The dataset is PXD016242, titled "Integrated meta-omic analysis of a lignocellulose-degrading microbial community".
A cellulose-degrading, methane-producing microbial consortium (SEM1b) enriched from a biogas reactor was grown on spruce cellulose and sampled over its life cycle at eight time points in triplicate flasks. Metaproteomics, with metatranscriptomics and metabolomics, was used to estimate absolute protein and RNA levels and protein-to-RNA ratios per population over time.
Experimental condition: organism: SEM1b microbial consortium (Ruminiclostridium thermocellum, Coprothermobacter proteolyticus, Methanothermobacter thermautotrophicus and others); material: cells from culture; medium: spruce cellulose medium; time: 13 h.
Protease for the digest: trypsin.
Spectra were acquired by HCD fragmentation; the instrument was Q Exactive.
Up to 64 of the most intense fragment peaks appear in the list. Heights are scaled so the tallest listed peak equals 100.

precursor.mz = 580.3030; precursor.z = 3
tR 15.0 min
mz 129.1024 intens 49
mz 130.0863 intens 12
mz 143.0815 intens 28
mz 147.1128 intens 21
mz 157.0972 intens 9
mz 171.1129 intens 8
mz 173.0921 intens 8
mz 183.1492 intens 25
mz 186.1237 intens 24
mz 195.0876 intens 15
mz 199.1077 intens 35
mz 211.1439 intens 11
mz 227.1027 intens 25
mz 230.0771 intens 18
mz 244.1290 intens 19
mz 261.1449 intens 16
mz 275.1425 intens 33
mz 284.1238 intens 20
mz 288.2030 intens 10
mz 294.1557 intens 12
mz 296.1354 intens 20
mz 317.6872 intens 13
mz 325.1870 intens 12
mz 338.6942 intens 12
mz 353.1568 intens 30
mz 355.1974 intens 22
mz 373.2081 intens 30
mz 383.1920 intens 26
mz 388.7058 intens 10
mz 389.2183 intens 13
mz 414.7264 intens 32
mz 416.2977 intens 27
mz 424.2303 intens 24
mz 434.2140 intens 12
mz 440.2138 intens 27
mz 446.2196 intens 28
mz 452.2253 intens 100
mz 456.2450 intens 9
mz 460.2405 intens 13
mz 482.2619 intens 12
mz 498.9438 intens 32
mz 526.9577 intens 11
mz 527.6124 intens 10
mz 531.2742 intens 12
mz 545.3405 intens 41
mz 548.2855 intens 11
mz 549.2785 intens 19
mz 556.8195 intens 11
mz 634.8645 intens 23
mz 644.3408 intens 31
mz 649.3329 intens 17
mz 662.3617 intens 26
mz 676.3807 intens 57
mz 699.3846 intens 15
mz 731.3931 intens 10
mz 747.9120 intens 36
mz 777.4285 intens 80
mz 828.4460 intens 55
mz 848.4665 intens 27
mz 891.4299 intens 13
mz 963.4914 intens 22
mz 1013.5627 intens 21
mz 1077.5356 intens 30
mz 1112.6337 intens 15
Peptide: TGHGVPINDATMELRK, almost certain, 99%
Modified residues: none; Chemical formula: C73H123N23O24S; Calculated monoisotopic mass: 1737.8832 Da; Error: +2.3 ppm; Intensity explained: 59%; Bond coverage: 13 of 15; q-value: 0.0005; Protein's organism: Methanothermobacter thermautotrophicus
Fragment annotation: 129.1024 (y1-H2O); 130.0863 (y1-NH3); 147.1128 (y1); 157.0972 (int GV); 173.0921 (int AT); 183.1492 (int PI-CO); 195.0876 (int GH); 211.1439 (int PI); 230.0771 (int ND); 275.1425 (b6²⁺); 294.1557 (int HGV); 296.1354 (b3); 325.1870 (int PIN); 338.6942 (y5²⁺); 353.1568 (b4); 388.7058 (b8²⁺); 389.2183 (y6²⁺); 416.2977 (y3); 424.2303 (a5); 434.2140 (b5-H2O); 440.2138 (int PIND); 446.2196 (b9²⁺); 452.2253 (b5); 527.6124 (y14³⁺); 545.3405 (y4); 549.2785 (b6); 644.3408 (y11²⁺); 662.3617 (b7); 676.3807 (y5); 777.4285 (y6); 848.4665 (y7); 891.4299 (b9); 963.4914 (y8); 1077.5356 (y9)